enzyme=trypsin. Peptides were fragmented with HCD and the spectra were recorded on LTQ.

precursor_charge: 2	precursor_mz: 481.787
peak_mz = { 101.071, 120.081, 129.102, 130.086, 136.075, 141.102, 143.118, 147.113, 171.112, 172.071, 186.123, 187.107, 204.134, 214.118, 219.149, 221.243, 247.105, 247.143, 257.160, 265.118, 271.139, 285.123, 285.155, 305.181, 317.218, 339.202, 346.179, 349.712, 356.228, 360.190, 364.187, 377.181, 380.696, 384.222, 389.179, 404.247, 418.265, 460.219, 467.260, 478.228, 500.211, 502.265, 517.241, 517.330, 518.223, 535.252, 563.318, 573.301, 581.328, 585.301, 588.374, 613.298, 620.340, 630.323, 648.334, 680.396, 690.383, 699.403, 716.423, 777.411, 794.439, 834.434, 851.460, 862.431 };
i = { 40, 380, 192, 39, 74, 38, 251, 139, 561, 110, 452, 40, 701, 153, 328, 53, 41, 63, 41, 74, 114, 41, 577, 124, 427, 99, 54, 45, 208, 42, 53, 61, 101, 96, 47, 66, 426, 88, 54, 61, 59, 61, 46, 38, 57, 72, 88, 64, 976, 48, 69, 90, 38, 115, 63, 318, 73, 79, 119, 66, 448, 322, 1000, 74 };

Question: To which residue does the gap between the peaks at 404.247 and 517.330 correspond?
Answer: The spacing comes out at 113.083. That corresponds to leucine or isoleucine (L/I), residue mass 113.084.

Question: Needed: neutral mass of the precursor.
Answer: First m/z − 1.00728, then × 2: 961.559 Da.

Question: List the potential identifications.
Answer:
1. FVQAIVTGK 99%

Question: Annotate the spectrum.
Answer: imm(Q) = 101.071; imm(F) = 120.081; y1-H2O = 129.102; y1-NH3 = 130.086; y1 = 147.113; y2-H2O = 186.123; y2-NH3 = 187.107; y2 = 204.134; a2 = 219.149; b2 = 247.143; y3 = 305.181; y7-H2O^2 = 349.712; y4 = 404.247; y5 = 517.330; y6 = 588.374; y7-NH3 = 699.403; y7 = 716.423

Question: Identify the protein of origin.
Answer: Chlorophyll a-b binding protein 3, chloroplastic (LHCB3, Q9S7M0), residues 228 to 236 (not unique: other genes encoding it, 17).

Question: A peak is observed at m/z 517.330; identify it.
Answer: m/z 517.330 is y5: the last 5 residues (IVTGK), charge 1+.